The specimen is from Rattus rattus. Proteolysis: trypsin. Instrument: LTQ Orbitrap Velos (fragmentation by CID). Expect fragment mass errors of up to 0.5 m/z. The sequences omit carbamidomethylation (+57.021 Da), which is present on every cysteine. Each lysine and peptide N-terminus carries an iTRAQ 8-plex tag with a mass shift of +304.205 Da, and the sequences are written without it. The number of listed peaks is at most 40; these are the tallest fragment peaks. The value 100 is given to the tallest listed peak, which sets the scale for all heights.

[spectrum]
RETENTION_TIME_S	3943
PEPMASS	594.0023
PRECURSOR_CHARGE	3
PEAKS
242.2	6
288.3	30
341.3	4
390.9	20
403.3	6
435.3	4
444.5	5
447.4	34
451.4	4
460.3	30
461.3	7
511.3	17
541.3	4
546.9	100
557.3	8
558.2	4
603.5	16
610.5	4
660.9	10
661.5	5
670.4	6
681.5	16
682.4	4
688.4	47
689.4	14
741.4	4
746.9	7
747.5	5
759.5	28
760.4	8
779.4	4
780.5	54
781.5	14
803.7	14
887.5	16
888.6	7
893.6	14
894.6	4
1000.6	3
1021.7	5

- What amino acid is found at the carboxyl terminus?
  Arginine, i.e. R.

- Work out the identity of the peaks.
  546.9: b8++ | 780.5: b5 | 688.4: y6 | 447.4: b6++ | 288.3: y2 | 460.3: y4 | 759.5: y7 | 390.9: b5++ | 511.3: a2 or b7++ | 681.5: b4 | 887.5: y8 | 603.5: b9++ | 893.6: b6 | 781.5: b5 isotope | 803.7: b13++ | 660.9: b10++ | 557.3: y5-H2O | 760.4: y7 isotope | 888.6: y8 isotope | 746.9: b12++ | 461.3: y4 isotope | 403.3: y3 | 670.4: y6-H2O | 444.5: y8++ | 1021.7: b7 | 894.6: b6 isotope | 741.4: y7-H2O | 435.3: y8-H2O++ | 682.4: b4 isotope | 558.2: y5-H2O isotope | 610.5: b3 | 1000.6: y9

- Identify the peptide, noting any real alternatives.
  SFAAVIQALDGDIR (very high)

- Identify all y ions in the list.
  y2, y3, y4, y6, y7, y8 and y9.

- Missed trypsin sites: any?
  None present.